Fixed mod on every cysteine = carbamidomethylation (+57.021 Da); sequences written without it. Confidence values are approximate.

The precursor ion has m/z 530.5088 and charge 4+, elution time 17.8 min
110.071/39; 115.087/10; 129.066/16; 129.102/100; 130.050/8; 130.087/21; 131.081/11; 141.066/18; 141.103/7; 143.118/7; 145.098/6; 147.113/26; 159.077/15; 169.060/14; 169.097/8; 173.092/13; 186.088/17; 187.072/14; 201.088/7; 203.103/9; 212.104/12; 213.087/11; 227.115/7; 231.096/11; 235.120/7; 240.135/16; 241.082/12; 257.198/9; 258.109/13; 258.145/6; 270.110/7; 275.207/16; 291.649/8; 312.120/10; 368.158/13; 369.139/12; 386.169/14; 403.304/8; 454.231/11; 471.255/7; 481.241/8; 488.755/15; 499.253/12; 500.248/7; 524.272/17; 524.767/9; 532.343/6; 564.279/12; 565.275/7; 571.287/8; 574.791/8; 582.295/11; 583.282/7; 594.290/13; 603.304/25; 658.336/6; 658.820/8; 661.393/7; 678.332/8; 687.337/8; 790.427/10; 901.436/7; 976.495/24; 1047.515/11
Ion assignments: y1+ at 147.113, y2+ at 275.207, y3+ at 403.304, y4+ at 532.343, y5+ at 661.393, y6+ at 790.427, y8+ at 976.495, y8++ at 488.755, y9+ at 1047.515, y9++ at 524.272, y10++ at 574.791, y11++ at 603.304, b2+ at 258.109, b4+ at 386.169, b5+ at 499.253, y1-H2O+ at 129.102, y1-NH3+ at 130.087, y2-H2O+ at 257.198, y11-H2O++ at 594.290, y12-H2O++ at 658.336, y12-NH3++ at 658.820, y13-NH3++ at 687.337, b2-NH3+ at 241.082, b3-NH3+ at 312.120, b4-H2O+ at 368.158, b4-NH3+ at 369.139, b5-H2O+ at 481.241, b6-H2O+ at 582.295, b6-NH3+ at 583.282, a5+ at 471.255, int(AG) at 129.066, int(GT-CO) at 131.081, int(GT-H2O) at 141.066, int(TA-CO) at 145.098, int(GT) at 159.077, int(EG-H2O) at 169.060, int(TA) at 173.092, int(GQ) at 186.088, int(EG) at 187.072, int(EA) at 201.088, int(TE-CO) at 203.103, int(TE-H2O) at 213.087, int(TE) at 231.096, int(EK-H2O) at 240.135, int(EK) at 258.145
Rank 1: QEAGITEGQGTAGEEEEKKK (confident, 99%)
Explained intensity: 77%
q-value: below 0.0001
Residues the ladder does not order: Q1-E2, A3-G4, T6-Q9, G13-E14

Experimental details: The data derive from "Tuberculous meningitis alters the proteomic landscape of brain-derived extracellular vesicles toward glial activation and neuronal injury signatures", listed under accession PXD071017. The biological material was derived from Oryctolagus cuniculus. The sample: material: brain-derived extracellular vesicles. Digestion of the proteins employed trypsin. Instrument: Orbitrap Exploris 240.